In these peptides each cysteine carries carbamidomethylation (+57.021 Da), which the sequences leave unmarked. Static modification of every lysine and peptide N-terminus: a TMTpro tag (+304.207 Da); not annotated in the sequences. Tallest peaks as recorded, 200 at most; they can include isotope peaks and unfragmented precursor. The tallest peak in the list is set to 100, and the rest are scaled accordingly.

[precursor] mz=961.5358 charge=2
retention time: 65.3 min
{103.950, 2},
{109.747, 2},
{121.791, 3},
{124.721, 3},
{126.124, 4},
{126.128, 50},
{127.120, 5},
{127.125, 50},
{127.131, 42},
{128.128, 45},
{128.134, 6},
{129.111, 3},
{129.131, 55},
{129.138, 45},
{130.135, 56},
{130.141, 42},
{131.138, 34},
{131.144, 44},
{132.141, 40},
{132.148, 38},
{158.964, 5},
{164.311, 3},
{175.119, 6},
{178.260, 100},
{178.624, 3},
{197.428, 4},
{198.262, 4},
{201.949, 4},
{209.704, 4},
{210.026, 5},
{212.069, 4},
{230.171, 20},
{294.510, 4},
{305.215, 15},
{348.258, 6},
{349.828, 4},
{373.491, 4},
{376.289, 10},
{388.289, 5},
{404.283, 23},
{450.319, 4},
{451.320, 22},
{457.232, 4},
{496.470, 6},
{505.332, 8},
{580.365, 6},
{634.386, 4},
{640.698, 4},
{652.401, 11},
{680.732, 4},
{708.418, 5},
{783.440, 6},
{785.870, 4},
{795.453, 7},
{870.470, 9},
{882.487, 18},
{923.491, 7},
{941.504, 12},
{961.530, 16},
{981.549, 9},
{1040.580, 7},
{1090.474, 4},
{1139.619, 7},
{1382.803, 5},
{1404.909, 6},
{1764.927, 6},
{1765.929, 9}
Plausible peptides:
1) VTFMSAVSSQEK (prob. 99%)
Formula: C72[13C]14H142N16[15N]4O26S
Mass error: +4.9 ppm
Explained intensity: 75%
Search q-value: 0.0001
From protein: Leucyl-cystinyl aminopeptidase (Lnpep, Q8C129)
Residues: 219-230
Protein's organism: Mus musculus
Measured neutral mass: 1921.057 Da
Order taken from the database: none
Peak annotations: tag reporter = 130.14 | tag reporter = 129.13 | tag reporter = 126.13 | tag reporter = 127.13 | tag reporter = 129.14 | tag reporter = 128.13 | tag reporter = 131.14 | tag reporter = 130.14 | tag reporter = 127.13 | tag reporter = 132.14 | tag reporter = 132.15 | tag reporter = 131.14 | b1 = 404.28 | y1 = 451.32 | y5 = 882.49 | p 2+ = 961.53 | whole tag = 305.22 | b6 = 941.50 | b3 = 652.40 | a1 = 376.29 | y6 = 981.55 | b5 = 870.47 | b2 = 505.33 | y8 = 1139.62 | y4 = 795.45 | b7 = 1040.58 | b6-H2O = 923.49 | b4 = 783.44 | y2 = 580.37 | tag reporter = 128.13 | tag reporter = 127.12 | y3 = 708.42 | b3-H2O = 634.39 | tag reporter = 126.12

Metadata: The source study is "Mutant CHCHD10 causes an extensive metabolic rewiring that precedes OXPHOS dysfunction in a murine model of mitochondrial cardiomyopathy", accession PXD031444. The sample originates from Mus musculus. The protease here was trypsin. Measured on Orbitrap Fusion Lumos (HCD).